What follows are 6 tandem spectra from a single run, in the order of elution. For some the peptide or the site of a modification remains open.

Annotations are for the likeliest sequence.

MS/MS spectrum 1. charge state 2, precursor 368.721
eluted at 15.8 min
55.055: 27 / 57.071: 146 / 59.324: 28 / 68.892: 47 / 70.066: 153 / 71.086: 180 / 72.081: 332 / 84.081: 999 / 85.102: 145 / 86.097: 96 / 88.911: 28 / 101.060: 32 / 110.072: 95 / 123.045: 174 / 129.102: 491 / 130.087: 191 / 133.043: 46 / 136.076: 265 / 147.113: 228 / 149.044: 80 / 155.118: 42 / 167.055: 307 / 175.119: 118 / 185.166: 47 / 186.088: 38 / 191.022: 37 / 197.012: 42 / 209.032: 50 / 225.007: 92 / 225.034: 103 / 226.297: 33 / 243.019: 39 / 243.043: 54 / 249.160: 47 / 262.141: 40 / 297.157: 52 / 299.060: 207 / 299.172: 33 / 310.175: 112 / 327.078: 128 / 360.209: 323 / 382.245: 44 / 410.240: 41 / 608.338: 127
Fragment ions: -
Likeliest peptide: unassigned

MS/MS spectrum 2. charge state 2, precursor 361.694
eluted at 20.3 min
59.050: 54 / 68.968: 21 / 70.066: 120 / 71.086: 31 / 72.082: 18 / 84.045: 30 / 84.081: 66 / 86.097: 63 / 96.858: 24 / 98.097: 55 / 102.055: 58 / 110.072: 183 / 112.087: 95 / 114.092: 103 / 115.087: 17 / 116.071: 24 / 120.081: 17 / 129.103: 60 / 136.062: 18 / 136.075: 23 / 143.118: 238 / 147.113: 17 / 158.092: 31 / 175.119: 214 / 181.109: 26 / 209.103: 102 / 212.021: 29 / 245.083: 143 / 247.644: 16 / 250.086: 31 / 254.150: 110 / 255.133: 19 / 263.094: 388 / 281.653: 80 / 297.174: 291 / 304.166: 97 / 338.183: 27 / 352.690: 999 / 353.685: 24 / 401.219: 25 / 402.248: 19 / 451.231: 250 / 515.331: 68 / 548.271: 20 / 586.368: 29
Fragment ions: -
Likeliest peptide: not identified

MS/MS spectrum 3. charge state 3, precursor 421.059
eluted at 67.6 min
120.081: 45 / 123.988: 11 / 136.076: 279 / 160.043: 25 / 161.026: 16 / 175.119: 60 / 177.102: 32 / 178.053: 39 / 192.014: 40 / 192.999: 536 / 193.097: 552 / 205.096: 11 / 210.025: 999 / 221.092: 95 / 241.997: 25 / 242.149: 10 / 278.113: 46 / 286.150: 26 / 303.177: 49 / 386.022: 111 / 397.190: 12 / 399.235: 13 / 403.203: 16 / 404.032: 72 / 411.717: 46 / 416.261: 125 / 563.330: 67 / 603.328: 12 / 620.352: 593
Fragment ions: -
Likeliest peptide: unknown

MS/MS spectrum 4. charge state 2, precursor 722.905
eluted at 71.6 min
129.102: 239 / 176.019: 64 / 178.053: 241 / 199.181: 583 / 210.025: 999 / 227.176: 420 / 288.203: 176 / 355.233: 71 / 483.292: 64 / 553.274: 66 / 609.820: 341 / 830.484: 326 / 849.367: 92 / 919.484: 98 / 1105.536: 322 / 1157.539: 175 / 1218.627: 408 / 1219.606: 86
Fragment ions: 919.484: y8; 1105.536: y10 +GE; 553.274: y10++; 1218.627: y11 +L; 609.820: y11++; 227.176: b2 +LI; 129.102: y1-H2O; 199.181: a2
Likeliest peptide: LILGESDEVVSRK
Match confidence: 85%
Other possibilities: anything else 15%
Calculated mass: 1443.7933 Da
Bond coverage: 3 of 12
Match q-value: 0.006

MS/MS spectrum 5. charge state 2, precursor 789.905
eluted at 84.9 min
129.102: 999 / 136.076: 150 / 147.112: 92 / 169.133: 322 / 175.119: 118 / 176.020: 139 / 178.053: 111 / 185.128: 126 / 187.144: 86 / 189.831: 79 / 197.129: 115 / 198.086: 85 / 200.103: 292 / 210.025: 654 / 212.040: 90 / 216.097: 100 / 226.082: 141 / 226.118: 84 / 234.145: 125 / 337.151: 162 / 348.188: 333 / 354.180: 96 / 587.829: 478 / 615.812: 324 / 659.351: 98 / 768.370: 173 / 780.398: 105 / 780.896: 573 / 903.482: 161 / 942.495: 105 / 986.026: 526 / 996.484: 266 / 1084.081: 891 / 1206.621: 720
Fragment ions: -
Likeliest peptide: no confident match

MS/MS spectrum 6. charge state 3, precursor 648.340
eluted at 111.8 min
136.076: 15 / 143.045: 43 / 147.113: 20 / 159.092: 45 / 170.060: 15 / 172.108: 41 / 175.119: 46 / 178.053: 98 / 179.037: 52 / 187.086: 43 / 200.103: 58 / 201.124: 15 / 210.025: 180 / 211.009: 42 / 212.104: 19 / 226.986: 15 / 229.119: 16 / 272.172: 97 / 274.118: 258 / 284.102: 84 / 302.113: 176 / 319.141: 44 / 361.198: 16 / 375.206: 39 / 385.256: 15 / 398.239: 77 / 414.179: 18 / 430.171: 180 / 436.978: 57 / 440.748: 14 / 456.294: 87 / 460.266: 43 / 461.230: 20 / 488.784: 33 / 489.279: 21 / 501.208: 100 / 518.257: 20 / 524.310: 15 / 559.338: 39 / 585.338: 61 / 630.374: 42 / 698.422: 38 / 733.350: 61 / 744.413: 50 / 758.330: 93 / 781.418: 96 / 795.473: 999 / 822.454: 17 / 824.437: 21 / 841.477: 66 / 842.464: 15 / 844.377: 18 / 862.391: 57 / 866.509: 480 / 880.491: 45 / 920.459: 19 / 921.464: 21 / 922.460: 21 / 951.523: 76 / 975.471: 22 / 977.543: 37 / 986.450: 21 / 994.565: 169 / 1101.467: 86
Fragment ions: -
Likeliest peptide: no peptide assigned

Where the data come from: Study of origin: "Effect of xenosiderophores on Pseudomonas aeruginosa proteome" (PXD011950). The sample derives from Pseudomonas aeruginosa PAO1. Peptides were produced with trypsin as the protease. These spectra were measured on Q Exactive.